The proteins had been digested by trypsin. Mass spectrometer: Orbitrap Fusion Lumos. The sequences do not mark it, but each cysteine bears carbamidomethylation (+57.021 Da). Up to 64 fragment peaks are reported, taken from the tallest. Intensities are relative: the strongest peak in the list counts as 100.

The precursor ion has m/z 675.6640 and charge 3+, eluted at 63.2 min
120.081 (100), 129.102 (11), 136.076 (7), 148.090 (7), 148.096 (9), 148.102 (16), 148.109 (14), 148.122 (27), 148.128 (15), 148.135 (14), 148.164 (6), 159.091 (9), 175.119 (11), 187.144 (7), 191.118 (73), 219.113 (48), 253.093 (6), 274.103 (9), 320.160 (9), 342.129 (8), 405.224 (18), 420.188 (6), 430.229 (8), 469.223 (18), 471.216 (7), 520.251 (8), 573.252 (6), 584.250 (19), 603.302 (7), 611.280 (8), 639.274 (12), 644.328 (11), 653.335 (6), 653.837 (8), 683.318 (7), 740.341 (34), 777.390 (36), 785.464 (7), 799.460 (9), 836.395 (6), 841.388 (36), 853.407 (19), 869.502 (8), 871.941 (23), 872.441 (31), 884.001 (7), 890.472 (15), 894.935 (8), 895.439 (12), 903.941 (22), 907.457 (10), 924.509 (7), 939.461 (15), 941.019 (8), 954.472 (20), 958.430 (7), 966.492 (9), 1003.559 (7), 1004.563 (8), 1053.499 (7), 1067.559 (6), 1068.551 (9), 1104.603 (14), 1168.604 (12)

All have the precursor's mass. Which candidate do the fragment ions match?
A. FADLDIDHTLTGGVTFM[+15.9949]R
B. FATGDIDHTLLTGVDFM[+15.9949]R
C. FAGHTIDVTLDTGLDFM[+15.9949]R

Option B. Series b and y, matched ions: 5 for A, 16 for B and 6 for C.

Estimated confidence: confident, 99%
Peak assignments: 175.119 is y1+, 469.223 is y3+, 584.250 is y4+, 683.318 is y5+, 740.341 is y6+, 841.388 is y7+, 954.472 is y8+, 1067.559 is y9+, 1168.604 is y10+, 653.335 is y11++, 853.407 is y15++, 903.941 is y16++, 939.461 is y17++, 219.113 is b2+, 320.160 is b3+, 958.430 is b9+, 405.224 is y3-CH4SO+, 520.251 is y4-CH4SO+, 777.390 is y7-CH4SO+, 890.472 is y8-CH4SO+, 1003.559 is y9-CH4SO+, 1104.603 is y10-CH4SO+, 644.328 is y11-H2O++, 871.941 is y16-CH4SO++, 894.935 is y16-H2O++, 907.457 is y17-CH4SO++, 420.188 is b8-H2O++, 1053.499 is b10-H2O+, 191.118 is a2+, 253.093 is internal DH, 274.103 is internal TGD, 120.081 is imm F, 653.837 is y11++ isotope, 872.441 is y16-CH4SO++ isotope, 895.439 is y16-H2O++ isotope, 1004.563 is y9-CH4SO+ isotope